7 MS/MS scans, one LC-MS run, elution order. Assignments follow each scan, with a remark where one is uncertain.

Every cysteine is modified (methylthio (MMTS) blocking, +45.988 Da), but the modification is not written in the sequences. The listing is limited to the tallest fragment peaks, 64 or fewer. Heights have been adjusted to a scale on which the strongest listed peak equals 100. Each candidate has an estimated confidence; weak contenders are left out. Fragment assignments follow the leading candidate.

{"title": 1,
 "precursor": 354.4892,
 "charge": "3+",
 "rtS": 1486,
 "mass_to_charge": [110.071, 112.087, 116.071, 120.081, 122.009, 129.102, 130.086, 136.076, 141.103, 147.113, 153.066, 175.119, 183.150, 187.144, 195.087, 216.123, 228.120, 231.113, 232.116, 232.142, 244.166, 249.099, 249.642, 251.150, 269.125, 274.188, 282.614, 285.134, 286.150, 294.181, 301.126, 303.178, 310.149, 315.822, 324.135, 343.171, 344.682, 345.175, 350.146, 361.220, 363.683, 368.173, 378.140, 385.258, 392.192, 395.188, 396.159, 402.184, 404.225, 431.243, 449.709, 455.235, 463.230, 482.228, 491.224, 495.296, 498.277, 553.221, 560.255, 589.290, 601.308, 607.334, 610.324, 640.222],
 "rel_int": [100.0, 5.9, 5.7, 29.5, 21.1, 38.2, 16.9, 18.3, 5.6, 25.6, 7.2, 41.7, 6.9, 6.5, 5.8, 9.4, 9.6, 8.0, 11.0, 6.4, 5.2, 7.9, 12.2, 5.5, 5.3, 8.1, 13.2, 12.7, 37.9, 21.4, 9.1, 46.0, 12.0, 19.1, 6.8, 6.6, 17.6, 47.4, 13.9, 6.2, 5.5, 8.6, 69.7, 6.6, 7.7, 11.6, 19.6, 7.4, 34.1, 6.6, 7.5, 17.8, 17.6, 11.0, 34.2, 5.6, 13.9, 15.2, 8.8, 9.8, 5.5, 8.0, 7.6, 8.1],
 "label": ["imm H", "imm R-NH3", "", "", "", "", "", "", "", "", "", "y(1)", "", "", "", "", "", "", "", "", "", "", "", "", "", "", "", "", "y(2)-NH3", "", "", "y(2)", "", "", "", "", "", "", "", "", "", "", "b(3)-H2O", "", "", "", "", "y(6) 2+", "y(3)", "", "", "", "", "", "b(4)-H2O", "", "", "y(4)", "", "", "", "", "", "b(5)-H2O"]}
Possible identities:
- EEHLCTQR (very strong)
Elemental formula: C41H68N14O15S2
Calculated monoisotopic mass: 1060.4430 Da
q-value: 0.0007
Species: Rattus norvegicus
Precursor neutral mass: 1060.446 Da
Residues whose order the peaks leave open: H3-L4

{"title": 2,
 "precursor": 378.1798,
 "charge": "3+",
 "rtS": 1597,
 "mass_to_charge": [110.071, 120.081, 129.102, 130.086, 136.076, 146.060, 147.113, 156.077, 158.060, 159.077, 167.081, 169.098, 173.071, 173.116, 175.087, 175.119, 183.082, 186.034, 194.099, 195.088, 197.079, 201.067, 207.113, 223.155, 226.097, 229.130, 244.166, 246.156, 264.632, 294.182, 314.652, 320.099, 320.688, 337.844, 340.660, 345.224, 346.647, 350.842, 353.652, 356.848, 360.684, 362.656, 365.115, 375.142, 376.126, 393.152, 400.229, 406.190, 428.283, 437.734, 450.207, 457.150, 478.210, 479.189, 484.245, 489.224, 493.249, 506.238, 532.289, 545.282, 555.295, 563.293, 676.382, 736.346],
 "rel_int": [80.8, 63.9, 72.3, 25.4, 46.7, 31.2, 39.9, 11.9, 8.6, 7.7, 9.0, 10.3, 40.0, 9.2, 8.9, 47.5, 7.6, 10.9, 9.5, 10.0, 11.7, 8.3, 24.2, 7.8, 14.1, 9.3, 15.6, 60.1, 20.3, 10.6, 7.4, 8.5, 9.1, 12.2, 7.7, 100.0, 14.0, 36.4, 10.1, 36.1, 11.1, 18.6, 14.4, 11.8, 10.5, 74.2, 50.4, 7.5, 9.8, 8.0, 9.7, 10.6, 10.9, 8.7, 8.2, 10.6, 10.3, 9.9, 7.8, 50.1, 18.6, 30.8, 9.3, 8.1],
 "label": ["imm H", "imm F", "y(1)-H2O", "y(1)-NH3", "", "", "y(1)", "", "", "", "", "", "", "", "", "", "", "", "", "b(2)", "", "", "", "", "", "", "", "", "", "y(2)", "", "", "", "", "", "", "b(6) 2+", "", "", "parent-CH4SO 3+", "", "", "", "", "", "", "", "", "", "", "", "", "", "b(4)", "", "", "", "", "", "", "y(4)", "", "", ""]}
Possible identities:
- GHM(ox)HVNFFK (strong)
Elemental formula: C52H73N15O12S
Calculated monoisotopic mass: 1131.5284 Da
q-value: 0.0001
Species: Rattus norvegicus
Precursor neutral mass: 1131.518 Da
Residues whose order the peaks leave open: G1-H2, M3-H4

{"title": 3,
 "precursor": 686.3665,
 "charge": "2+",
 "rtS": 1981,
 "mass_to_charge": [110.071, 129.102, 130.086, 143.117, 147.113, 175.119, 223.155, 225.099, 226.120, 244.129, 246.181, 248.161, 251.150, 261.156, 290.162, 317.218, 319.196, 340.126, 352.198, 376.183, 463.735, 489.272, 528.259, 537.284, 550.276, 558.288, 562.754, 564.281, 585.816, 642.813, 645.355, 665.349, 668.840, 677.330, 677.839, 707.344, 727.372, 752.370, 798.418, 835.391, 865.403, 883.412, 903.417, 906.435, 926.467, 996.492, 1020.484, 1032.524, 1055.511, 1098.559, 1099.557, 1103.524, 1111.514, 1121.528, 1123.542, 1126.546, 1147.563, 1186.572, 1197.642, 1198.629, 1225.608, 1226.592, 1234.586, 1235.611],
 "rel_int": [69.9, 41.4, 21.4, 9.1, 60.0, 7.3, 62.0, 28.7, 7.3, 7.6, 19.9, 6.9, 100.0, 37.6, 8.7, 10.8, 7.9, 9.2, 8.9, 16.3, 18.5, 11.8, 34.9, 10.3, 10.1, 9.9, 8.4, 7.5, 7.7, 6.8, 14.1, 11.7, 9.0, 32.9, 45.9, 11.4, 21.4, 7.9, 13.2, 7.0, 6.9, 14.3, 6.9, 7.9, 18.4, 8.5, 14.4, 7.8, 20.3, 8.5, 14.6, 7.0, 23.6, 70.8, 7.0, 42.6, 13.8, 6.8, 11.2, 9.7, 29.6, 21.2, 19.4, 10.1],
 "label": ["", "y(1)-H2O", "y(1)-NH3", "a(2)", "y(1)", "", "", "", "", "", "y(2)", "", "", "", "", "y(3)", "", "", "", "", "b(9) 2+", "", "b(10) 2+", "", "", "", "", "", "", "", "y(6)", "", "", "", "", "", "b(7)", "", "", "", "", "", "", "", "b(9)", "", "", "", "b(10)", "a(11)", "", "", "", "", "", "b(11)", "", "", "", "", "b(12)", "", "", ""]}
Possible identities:
- GILRGDDAQEAVK (very strong)
Elemental formula: C57H98N18O21
Calculated monoisotopic mass: 1370.7154 Da
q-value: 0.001
Species: Rattus norvegicus
Precursor neutral mass: 1370.718 Da
Residues whose order the peaks leave open: G1-D7, A8-Q9

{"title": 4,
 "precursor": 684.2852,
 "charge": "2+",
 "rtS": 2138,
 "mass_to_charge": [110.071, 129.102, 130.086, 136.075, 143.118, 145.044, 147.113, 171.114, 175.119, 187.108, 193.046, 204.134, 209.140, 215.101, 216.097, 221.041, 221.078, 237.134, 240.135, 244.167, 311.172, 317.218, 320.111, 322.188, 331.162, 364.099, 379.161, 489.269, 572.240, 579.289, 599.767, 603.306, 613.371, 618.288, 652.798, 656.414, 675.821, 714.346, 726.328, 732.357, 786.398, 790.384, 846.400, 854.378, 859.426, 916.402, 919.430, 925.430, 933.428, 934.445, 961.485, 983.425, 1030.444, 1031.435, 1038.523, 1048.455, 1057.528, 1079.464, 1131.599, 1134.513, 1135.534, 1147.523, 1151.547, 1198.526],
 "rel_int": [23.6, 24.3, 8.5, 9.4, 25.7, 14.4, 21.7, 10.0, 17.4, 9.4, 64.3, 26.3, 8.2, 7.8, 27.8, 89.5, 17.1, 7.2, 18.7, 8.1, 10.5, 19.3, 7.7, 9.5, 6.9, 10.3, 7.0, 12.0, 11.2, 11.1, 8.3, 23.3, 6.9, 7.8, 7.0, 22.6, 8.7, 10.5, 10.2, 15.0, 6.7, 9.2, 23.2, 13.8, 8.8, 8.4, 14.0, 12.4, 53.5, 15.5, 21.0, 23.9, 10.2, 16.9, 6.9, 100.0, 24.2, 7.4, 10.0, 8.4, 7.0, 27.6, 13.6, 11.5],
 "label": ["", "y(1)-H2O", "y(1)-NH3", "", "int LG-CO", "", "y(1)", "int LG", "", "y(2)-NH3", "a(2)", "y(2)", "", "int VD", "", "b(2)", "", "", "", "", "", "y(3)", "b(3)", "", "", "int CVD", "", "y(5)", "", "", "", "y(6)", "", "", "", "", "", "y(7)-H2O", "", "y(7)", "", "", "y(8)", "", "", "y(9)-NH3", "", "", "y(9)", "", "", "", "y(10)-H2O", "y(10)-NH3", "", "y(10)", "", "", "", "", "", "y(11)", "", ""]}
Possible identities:
- ACVDSNENGDLGK (very strong)
Elemental formula: C52H86N16O23S2
Calculated monoisotopic mass: 1366.5493 Da
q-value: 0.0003
Species: Rattus norvegicus
Precursor neutral mass: 1366.556 Da
Residues whose order the peaks leave open: A1-C2, G9-D10

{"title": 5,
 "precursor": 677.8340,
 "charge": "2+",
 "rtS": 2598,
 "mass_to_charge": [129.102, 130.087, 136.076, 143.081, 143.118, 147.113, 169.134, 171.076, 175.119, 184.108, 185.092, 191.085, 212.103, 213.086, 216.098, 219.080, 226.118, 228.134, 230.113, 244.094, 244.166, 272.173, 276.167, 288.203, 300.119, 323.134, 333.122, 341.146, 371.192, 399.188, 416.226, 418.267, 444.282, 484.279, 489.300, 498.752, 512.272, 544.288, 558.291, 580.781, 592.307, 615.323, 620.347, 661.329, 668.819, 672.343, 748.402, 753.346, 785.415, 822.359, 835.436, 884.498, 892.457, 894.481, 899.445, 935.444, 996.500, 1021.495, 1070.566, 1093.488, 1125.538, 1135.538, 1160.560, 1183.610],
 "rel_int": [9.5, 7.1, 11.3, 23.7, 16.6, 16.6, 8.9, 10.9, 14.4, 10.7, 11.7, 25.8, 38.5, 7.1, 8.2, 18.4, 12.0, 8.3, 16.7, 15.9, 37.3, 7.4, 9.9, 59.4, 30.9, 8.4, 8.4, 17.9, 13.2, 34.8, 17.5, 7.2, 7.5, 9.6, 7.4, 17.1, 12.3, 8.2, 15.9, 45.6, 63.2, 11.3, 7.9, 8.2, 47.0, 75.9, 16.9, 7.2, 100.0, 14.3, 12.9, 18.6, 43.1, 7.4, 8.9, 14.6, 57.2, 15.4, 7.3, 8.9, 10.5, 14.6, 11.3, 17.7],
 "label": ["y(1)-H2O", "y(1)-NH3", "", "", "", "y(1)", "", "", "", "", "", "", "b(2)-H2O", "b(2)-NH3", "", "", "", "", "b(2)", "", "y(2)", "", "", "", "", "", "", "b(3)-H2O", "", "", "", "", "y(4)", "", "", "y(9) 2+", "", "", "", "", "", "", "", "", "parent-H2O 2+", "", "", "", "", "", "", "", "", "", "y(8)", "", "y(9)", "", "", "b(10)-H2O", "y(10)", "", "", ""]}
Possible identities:
- QTEPNPEDSLPK (very strong)
Elemental formula: C57H91N15O23
Calculated monoisotopic mass: 1353.6412 Da
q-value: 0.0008
Species: Rattus norvegicus
Precursor neutral mass: 1353.653 Da
Residues whose order the peaks leave open: Q1-T2, N5-D8, S9-L10
Probable second peptide in the scan: SMNEGSGAMASALK/2 at m/z 677.31, with b(2) 219.080, b(3) 333.122, y(4) 418.267, y(5) 489.300, y(6) 620.347, y(8) 748.402, y(9) 835.436, y(10) 892.457, y(11) 1021.495, y(12) 1135.538

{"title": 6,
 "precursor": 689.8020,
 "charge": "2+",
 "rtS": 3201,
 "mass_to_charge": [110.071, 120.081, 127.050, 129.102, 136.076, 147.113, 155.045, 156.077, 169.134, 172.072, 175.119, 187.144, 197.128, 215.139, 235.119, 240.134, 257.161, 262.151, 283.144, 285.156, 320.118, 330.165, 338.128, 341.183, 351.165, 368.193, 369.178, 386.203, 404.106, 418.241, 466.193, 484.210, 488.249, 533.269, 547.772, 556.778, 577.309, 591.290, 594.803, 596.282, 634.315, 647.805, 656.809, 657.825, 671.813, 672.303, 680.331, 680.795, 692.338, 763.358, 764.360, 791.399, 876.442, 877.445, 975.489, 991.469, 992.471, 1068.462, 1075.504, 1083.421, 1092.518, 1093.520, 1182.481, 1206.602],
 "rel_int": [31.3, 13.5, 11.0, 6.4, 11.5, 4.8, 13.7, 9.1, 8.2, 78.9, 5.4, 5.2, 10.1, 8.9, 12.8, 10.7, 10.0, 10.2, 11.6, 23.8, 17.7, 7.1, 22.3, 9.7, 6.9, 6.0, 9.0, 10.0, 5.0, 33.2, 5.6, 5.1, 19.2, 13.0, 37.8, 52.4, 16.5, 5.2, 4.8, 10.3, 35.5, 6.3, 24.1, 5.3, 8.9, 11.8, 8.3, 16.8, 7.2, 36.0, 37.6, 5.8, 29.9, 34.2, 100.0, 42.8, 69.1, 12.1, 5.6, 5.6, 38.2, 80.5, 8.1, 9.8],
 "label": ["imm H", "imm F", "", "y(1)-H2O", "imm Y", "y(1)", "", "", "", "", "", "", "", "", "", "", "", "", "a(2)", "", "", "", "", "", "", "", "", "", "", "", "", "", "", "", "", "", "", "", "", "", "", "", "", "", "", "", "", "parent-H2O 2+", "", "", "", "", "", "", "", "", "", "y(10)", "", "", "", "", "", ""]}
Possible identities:
- FYSGGLAYCHSK (weak)
Precursor neutral mass: 1377.589 Da

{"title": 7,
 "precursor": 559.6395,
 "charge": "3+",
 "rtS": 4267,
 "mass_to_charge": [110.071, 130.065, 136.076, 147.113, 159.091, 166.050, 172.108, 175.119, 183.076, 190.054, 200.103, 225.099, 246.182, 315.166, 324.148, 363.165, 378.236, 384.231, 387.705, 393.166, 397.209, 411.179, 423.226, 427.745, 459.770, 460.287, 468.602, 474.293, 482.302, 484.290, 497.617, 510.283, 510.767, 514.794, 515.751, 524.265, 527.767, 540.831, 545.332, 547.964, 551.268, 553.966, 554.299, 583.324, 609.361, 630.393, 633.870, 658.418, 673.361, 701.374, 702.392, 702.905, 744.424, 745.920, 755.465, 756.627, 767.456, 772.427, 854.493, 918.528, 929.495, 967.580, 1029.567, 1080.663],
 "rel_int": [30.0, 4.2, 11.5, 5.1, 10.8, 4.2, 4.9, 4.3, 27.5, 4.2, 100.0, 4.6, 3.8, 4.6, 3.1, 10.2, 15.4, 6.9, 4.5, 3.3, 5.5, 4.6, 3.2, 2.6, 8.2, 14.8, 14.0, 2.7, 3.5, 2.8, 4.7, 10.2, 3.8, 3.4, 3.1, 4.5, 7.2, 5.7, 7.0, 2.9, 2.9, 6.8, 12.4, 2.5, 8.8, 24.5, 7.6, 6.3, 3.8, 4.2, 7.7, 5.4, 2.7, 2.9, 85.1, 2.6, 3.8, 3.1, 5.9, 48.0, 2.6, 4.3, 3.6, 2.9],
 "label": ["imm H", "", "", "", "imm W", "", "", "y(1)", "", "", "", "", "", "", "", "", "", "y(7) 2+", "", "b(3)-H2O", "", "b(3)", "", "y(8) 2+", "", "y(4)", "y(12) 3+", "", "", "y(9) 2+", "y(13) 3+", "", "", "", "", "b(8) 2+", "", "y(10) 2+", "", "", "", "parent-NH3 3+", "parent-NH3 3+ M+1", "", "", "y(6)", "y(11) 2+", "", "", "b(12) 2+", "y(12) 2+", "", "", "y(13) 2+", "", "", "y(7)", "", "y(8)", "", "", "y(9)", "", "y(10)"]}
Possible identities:
- WSHWILSHAVALTR (very strong)
Elemental formula: C79H117N23O18
Calculated monoisotopic mass: 1675.8947 Da
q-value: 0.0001
Species: Rattus norvegicus
Precursor neutral mass: 1675.897 Da
Residues whose order the peaks leave open: A9-V10, A11-L12
Probable second peptide in the scan: AQYPIADLVK/2 at m/z 559.32, with y(1) 147.113, b(2) 200.103, y(2) 246.182, b(3) 363.165, y(4) 474.293, y(5) 545.332, y(6) 658.418, y(7) 755.465, y(8) 918.528

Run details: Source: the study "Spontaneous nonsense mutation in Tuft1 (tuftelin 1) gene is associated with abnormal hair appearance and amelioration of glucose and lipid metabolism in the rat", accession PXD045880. Sample from Rattus norvegicus. Enzymatic digestion was performed using trypsin. Fragmentation by HCD; spectra measured on Orbitrap Exploris 480.